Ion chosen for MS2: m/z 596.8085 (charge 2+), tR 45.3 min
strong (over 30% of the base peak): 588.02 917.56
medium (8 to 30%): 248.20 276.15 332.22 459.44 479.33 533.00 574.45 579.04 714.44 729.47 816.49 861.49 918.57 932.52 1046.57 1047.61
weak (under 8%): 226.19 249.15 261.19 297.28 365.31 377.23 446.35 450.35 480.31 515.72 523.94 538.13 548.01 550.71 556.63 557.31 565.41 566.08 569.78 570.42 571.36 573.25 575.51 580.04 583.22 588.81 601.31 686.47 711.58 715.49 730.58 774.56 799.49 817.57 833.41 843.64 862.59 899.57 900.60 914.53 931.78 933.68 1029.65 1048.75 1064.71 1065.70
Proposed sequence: (+57.02)-AFTSHLFANK (85%)
Molecular formula: C55H81N15O15
Theoretical neutral mass: 1191.6037 Da
Mass error: -1.0 ppm
Intensity explained: 79%
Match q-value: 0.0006
Taxon: Staphylococcus aureus
Precursor neutral mass: 1191.602 Da
Order not fixed by the main ion series: none
Interpreted peaks: 248.20 = a2; 261.19 = y2; 276.15 = b2; 332.22 = y3; 377.23 = b3; 446.35 = b4-H2O; 459.44 = y8²⁺; 479.33 = y4; 480.31 = y4 iso1; 533.00 = y9²⁺; 583.22 = b5-H2O; 588.02 = parent-H2O²⁺; 601.31 = b5; 686.47 = a6; 714.44 = b6; 715.49 = b6 iso1; 729.47 = y6; 730.58 = y6 iso1; 816.49 = y7; 817.57 = y7 iso1; 861.49 = b7; 862.59 = b7 iso1; 899.57 = y8-H2O; 900.60 = y8-NH3; 914.53 = b8-H2O; 917.56 = y8; 918.57 = y8 iso1; 932.52 = b8; 933.68 = b8 iso1; 1029.65 = b9-NH3; 1046.57 = b9; 1047.61 = y9-NH3; 1048.75 = y9-NH3 iso1; 1064.71 = y9; 1065.70 = y9 iso1

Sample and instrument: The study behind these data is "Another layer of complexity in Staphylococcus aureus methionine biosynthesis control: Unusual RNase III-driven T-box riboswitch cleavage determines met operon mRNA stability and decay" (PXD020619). Organism(s): Staphylococcus aureus subsp. aureus str. Newman. The sample: strain: Newman; material: cells; medium: chemically defined medium without methionine; treatment: methionine addition after methionine deprivation; dose: 10 mM methionine; time: 240 min after methionine addition; method: Orbitrap Elite, label-free. The protease here was trypsin. Precursors were fragmented using CID. Expect fragment mass errors of up to 0.5 m/z.